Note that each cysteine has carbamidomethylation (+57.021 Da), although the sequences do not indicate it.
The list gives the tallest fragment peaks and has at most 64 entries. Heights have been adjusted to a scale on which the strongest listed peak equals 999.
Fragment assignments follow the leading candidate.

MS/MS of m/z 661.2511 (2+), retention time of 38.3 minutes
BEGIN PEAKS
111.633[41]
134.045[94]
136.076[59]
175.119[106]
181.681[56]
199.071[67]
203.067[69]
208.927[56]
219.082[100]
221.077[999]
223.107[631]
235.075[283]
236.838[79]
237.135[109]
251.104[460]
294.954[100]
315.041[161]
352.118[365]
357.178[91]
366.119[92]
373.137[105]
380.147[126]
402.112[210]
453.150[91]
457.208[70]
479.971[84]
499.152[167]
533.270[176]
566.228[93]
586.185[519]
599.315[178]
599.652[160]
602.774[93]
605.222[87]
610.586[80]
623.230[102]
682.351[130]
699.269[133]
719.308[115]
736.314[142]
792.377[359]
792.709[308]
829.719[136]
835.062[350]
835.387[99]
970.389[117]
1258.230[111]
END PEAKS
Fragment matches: 134.05 y1, 136.08 Y immonium, 203.07 y2-H2O, 219.08 internal MS, 221.08 y2, 223.11 a2, 235.08 internal SM(+15.99), 251.10 b2, 352.12 y3, 357.18 internal DQL, 373.14 internal EDQ, 380.15 b3, 453.15 internal SM(+15.99)MS, 499.15 y4, 586.19 y5, 605.22 b5-H2O, 623.23 b5, 699.27 y6, 736.31 b6, 970.39 b8
Rank 1: SYEDQLSM(+15.99)MSD
How sure: 0.98
Theoretical neutral mass: 1320.4850 Da
Matched intensity: 57%
Bond coverage: 8 of 10
Source protein: Protein phosphatase 1 regulatory subunit 21 (PPP1R21, Q6ZMI0)
Protein positions: 737-747
Taxon: Homo sapiens

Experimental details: Material from Homo sapiens was analysed. Fragmentation used: HCD.